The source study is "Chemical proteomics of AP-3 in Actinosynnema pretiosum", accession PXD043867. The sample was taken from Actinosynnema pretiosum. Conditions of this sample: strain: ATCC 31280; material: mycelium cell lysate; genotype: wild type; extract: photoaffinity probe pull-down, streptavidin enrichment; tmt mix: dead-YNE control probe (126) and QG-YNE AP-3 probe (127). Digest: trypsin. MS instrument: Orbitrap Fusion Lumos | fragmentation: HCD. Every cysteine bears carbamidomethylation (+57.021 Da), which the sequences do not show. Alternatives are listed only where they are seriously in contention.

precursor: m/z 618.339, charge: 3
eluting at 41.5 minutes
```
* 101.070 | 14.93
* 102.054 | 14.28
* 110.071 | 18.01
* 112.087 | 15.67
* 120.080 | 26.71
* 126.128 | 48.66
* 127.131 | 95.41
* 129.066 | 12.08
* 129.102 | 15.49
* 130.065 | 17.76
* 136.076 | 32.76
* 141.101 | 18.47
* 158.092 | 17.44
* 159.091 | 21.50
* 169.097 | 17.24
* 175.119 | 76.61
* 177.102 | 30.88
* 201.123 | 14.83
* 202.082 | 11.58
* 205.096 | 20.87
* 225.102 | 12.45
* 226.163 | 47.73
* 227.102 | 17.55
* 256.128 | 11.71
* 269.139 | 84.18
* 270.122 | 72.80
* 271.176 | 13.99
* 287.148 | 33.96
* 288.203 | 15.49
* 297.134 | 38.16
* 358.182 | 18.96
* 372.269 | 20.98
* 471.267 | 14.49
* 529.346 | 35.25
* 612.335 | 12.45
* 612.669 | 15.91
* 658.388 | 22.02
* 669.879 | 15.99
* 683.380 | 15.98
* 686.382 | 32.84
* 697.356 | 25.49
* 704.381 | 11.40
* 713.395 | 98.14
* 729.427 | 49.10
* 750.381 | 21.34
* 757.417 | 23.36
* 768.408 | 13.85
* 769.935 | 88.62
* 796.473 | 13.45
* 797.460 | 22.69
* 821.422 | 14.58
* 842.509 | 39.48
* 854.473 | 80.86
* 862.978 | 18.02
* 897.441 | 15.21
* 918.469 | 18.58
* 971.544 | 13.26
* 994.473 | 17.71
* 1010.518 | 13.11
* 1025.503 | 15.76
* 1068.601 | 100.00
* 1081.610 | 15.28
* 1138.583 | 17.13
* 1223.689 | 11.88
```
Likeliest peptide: QWISNRPEIAEQLLR (confidence 99%)
Monoisotopic mass: 1851.9955 Da
Matched intensity: 47%
Cleavages seen: 12 of 14
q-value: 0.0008
Protein's organism: Actinosynnema pretiosum
Residues whose order the peaks leave open: N5-R6, Q12-L13
Explained peaks:
```
* 101.070 | 14.93 (a1)
* 102.054 | 14.28 (immonium E)
* 110.071 | 18.01 (none)
* 112.087 | 15.67 (immonium R-NH3)
* 120.080 | 26.71 (none)
* 126.128 | 48.66 (none)
* 127.131 | 95.41 (none)
* 129.066 | 12.08 (none)
* 129.102 | 15.49 (none)
* 130.065 | 17.76 (none)
* 136.076 | 32.76 (none)
* 141.101 | 18.47 (none)
* 158.092 | 17.44 (y1-NH3)
* 159.091 | 21.50 (immonium W)
* 169.097 | 17.24 (none)
* 175.119 | 76.61 (y1)
* 177.102 | 30.88 (none)
* 201.123 | 14.83 (internal IS)
* 202.082 | 11.58 (internal SN)
* 205.096 | 20.87 (none)
* 225.102 | 12.45 (none)
* 226.163 | 47.73 (none)
* 227.102 | 17.55 (internal PE)
* 256.128 | 11.71 (none)
* 269.139 | 84.18 (none)
* 270.122 | 72.80 (none)
* 271.176 | 13.99 (y2-NH3)
* 287.148 | 33.96 (a2)
* 288.203 | 15.49 (y2)
* 297.134 | 38.16 (b2-H2O)
* 358.182 | 18.96 (internal SNR)
* 372.269 | 20.98 (none)
* 471.267 | 14.49 (internal ISNR)
* 529.346 | 35.25 (y4)
* 612.335 | 12.45 (prec-H2O 3+)
* 612.669 | 15.91 (prec-NH3 3+)
* 658.388 | 22.02 (y5)
* 669.879 | 15.99 (y11 2+)
* 683.380 | 15.98 (none)
* 686.382 | 32.84 (none)
* 697.356 | 25.49 (none)
* 704.381 | 11.40 (none)
* 713.395 | 98.14 (y12 2+)
* 729.427 | 49.10 (y6)
* 750.381 | 21.34 (none)
* 757.417 | 23.36 (none)
* 768.408 | 13.85 (none)
* 769.935 | 88.62 (y13 2+)
* 796.473 | 13.45 (none)
* 797.460 | 22.69 (none)
* 821.422 | 14.58 (none)
* 842.509 | 39.48 (y7)
* 854.473 | 80.86 (none)
* 862.978 | 18.02 (y14 2+)
* 897.441 | 15.21 (none)
* 918.469 | 18.58 (none)
* 971.544 | 13.26 (y8)
* 994.473 | 17.71 (b8-NH3)
* 1010.518 | 13.11 (none)
* 1025.503 | 15.76 (none)
* 1068.601 | 100.00 (y9)
* 1081.610 | 15.28 (none)
* 1138.583 | 17.13 (none)
* 1223.689 | 11.88 (none)
```